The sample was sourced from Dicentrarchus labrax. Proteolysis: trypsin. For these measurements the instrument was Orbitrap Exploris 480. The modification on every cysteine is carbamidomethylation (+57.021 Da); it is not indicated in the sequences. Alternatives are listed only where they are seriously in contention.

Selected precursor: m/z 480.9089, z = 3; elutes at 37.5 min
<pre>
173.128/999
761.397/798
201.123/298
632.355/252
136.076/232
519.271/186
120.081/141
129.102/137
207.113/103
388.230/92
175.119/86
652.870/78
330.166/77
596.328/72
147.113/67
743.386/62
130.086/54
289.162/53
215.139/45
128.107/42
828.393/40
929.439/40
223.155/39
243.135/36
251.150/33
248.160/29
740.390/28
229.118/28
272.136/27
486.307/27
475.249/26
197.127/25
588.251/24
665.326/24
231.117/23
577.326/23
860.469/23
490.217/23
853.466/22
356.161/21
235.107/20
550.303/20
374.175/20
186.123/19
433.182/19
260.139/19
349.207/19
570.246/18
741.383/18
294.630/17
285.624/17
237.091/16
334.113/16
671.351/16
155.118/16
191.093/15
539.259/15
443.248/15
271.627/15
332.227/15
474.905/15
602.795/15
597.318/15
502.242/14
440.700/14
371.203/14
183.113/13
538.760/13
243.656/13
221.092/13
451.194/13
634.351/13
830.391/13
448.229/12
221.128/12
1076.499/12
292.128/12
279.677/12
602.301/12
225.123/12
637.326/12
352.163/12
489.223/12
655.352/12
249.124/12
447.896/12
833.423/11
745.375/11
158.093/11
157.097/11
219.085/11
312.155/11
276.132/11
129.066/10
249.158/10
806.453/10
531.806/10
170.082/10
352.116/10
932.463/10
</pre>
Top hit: [Acetyl]-GHDVHLYDITTK [very low]
Observed mass: 1439.705 Da
Peak identities:
136.076 → immonium Y
129.102 → y1-H2O
147.113 → y1
130.086 → y1-NH3
289.162 → y5^2+
248.160 → y2
740.390 → y6
588.251 → b5
490.217 → b8^2+
853.466 → y7
433.182 → b4-H2O
349.207 → y3
570.246 → b5-H2O
294.630 → b5^2+
285.624 → b5-H2O^2+
334.113 → b3-H2O
671.351 → y11^2+
474.905 → p-H2O^3+
451.194 → b4
448.229 → y11^3+ 13C
447.896 → y11^3+
219.085 → b2-H2O